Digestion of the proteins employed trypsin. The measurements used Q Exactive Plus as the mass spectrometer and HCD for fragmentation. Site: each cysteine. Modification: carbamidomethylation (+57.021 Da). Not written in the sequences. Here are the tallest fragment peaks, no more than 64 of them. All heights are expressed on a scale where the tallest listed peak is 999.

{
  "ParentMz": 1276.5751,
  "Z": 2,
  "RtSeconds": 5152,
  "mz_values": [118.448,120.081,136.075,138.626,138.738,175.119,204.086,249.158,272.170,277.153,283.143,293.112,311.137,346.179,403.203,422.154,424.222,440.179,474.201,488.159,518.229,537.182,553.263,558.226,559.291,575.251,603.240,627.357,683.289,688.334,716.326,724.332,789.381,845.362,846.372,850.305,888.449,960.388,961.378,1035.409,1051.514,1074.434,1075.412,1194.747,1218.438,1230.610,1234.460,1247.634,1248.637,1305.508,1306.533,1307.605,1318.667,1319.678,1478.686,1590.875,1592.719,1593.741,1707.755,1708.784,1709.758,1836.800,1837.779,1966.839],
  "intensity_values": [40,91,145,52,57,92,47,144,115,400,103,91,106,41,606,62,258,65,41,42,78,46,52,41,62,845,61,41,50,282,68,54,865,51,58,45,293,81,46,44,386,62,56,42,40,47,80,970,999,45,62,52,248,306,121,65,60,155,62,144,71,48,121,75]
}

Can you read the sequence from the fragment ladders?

The precursor m/z of 1276.5751 at charge 2+ translates to a neutral mass of 2551.136 Da.

The y-ion series, read from the C-terminus, with a start of 19.018 (water plus a proton):
y1 175.119: +156.101 = R
y3 346.179: +171.060 = maybe G + N; order not shown
y4 403.203: +57.024 = G
y5 518.229: +115.026 = D
y6 575.251: +57.022 = G
y7 688.334: +113.083 = L/I
y8 789.381: +101.047 = T
y9 888.449: +99.068 = V
y10 1051.514: +163.065 = Y
y12 1247.634: +196.120 = maybe P + V; order not shown
y13 1318.667: +71.033 = A
y14 1478.686: +160.019 = C(+57.02)
y15 1592.719: +114.033 = N
y16 1707.755: +115.036 = D
y17 1836.800: +129.045 = E
Last y -> MH+ (whole peptide): 715.34 = a stretch of undetermined residues

In the b series, reading runs from the N-terminus and begins at a proton (1.007):
b2 277.153: +276.146 = maybe L/I + Y; order not shown
b3 424.222: +147.069 = F
b5 716.326: +292.104 = maybe E + Y; order not shown
b6 845.362: +129.036 = E
b7 960.388: +115.026 = D
b8 1074.434: +114.046 = N
b9 1234.460: +160.026 = C(+57.02)
b10 1305.508: +71.048 = A

Reading, N- to C-terminus: <gap 276.146>F<gap 292.104>EDNCA<gap 196.120>YVTLGDG<gap 171.060>R (unresolved stretches are given as masses). L stands for leucine or isoleucine, which have the same mass.

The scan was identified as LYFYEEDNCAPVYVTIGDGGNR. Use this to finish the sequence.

LY weighs 276.147, for the gap of 276.146.
YE weighs 292.106, for the gap of 292.104.
PV weighs 196.121, for the gap of 196.120.
GN weighs 171.064, for the gap of 171.060.
Calculated mass 2551.133 Da; observed 2551.136 Da.

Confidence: very high
Peak identities:
175.119	y1
346.179	y3
403.203	y4
518.229	y5
575.251	y6
688.334	y7
789.381	y8
888.449	y9
1051.514	y10
1247.634	y12
1318.667	y13
1478.686	y14
1592.719	y15
1707.755	y16
1836.800	y17
277.153	b2
424.222	b3
716.326	b5
845.362	b6
960.388	b7
1074.434	b8
1234.460	b9
1305.508	b10
558.226	y6-17
1230.610	y12-17
249.158	a2
283.143	int. YF-28
293.112	int. YE
311.137	int. YF
422.154	int. YEE
440.179	int. FYE
474.201	int. YFY
488.159	int. EEDN
537.182	int. YEED
603.240	int. YFYE
120.081	imm F
136.075	imm Y
1248.637	y12 iso1
1319.678	y13 iso1